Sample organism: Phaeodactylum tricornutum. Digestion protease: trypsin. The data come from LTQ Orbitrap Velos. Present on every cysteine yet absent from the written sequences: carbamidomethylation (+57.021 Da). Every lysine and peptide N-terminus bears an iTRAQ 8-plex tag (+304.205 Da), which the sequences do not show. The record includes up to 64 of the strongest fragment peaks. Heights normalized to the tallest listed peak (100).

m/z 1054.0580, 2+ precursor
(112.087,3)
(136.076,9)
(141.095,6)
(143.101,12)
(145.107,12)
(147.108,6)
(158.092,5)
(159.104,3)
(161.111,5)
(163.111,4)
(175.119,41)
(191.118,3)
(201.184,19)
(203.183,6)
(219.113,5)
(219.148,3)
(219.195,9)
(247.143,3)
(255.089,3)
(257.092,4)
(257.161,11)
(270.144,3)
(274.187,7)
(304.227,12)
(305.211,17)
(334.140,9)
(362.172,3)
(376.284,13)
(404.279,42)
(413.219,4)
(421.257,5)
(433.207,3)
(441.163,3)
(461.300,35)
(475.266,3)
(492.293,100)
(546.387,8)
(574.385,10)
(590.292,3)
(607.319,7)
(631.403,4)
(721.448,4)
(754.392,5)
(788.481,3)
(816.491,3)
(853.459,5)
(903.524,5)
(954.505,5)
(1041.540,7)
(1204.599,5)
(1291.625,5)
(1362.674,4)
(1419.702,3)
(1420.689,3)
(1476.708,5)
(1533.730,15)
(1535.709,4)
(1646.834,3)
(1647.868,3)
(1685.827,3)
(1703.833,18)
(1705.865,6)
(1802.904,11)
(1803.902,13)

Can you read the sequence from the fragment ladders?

The neutral mass calculated from the precursor m/z 1054.0580 and charge 2+ is 2106.101 Da.

From the C-terminus, the y series, with water plus one proton (19.018) as its origin:
y1 175.119: +156.101 = R
y2 274.187: +99.068 = V
y3 421.257: +147.070 = F
y4 492.293: +71.036 = A
y5 607.319: +115.026 = D
y6 754.392: +147.073 = F
y7 853.459: +99.067 = V
y8 954.505: +101.046 = T
y9 1041.540: +87.035 = S
y10 1204.599: +163.059 = Y
y11 1291.625: +87.026 = S
y12 1362.674: +71.049 = A
y13 1419.702: +57.028 = G
y14 1476.708: +57.006 = G
y15 1533.730: +57.022 = G
y16 1646.834: +113.104 = L/I
From the last y ion to the whole peptide (MH+): 460.27 = residues not identified by this step

b series (read from the N-terminus; start 1.007, a proton):
b1 404.279: +403.272 = V with the terminal +304.21
b2 461.300: +57.021 = G
b3 574.385: +113.085 = L/I
b4 631.403: +57.018 = G
b? 816.491: +185.088 = a gap that may be A + N, or G + Q (this step gives no order)
b? 903.524: +87.033 = S

The sequence assigned to this spectrum is VGLGGGASYSTVFDAFVR, and its computed mass is 2106.105 Da. The mass differences alone cannot distinguish L from I.

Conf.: confident, 99%
Interpreted peaks: 112.087 Imm-R-17 | 136.076 Imm-Y | 158.092 y1-17 | 175.119 y1 | 191.118 int. AF-28 | 219.113 int. AF | 219.148 int. VF-28 | 247.143 int. VF | 257.161 y2-17 | 274.187 y2 | 305.211 tag ion | 334.140 int. FDA | 362.172 int. VFD | 376.284 a1 | 404.279 b1 | 421.257 y3 | 433.207 int. VFDA | 461.300 b2 | 475.266 y4-17 | 492.293 y4 | 546.387 a3 | 574.385 b3 | 590.292 y5-17 | 607.319 y5 | 631.403 b4 | 754.392 y6 | 816.491 b7 | 853.459 y7 | 903.524 b8 | 954.505 y8 | 1041.540 y9 | 1204.599 y10 | 1291.625 y11 | 1362.674 y12 | 1419.702 y13 | 1476.708 y14 | 1533.730 y15 | 1646.834 y16 | 1685.827 y17-18 | 1703.833 y17